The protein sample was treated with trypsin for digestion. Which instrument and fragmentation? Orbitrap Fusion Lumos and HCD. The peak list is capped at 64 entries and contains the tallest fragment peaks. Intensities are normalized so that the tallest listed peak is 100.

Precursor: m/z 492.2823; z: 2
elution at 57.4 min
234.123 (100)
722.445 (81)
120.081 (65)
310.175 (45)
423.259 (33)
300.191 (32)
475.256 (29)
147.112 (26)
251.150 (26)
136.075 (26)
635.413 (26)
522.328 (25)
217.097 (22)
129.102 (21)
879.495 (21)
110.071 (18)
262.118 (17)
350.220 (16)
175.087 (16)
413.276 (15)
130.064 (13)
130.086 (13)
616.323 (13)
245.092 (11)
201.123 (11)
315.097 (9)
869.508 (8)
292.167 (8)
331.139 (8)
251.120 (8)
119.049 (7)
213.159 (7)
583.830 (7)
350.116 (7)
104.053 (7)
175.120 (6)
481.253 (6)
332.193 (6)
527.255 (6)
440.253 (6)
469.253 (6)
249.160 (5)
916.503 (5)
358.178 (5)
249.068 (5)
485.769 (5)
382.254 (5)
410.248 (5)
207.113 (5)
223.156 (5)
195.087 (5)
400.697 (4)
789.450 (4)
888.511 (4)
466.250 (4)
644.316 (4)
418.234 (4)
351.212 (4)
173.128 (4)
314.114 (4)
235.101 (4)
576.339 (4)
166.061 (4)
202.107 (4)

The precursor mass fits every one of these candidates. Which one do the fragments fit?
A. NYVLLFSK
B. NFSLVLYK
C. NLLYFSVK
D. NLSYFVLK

Chosen: B (NFSLVLYK). Matched b and y ions stand at 2 for A, 8 for B, 2 for C and 2 for D.

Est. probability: 99%
Identified fragments: y1 147.11; y2 310.18; y3 423.26; y4 522.33; y5 635.41; y6 722.45; y7 869.51; b2 262.12; y1-H2O 129.10; y1-NH3 130.09; y2-H2O 292.17; b2-NH3 245.09; b3-H2O 331.14; a2 234.12; internal SL-CO 173.13; internal SL 201.12; internal LV 213.16; internal SLV 300.19; internal SLVL 413.28; immonium F 120.08; immonium Y 136.08